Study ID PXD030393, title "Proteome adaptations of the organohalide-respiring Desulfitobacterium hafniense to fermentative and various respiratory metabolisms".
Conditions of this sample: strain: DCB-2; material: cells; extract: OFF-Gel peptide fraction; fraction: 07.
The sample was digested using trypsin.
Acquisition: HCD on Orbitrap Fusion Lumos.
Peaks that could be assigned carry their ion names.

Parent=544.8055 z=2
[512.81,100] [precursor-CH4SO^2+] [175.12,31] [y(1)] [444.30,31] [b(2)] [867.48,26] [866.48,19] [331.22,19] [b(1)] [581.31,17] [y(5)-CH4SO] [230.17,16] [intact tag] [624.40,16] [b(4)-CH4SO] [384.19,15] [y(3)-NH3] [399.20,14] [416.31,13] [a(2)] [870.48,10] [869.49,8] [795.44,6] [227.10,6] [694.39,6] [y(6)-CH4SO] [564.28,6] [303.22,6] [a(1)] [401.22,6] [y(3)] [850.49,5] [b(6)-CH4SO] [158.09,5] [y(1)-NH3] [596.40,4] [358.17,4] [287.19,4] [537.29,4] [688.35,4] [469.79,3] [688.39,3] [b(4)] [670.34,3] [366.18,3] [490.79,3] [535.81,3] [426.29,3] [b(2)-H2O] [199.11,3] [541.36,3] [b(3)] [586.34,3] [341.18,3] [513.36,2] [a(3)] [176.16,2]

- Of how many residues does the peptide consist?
  Number of residues: 7.

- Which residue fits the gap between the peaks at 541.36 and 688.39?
  The observed gap, 147.03, agrees with the residue mass of methionine (M) with oxidation, 147.04.

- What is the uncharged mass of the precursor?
  Subtract 1.00728 from the m/z and multiply the result by 2: 1087.596 Da.

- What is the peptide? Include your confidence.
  {"[TMT6plex]-TIPM[Oxidation]PER": "99%"}

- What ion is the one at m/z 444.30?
  It is b(2) at m/z 444.30: the first 2 residues (TI), charge 1+.

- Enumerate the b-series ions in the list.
  b1, b2, b3 and b4.

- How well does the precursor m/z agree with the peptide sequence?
  Referenced to the computed m/z of 544.8022, the error is +6.0 ppm.

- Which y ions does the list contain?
  y1 and y3.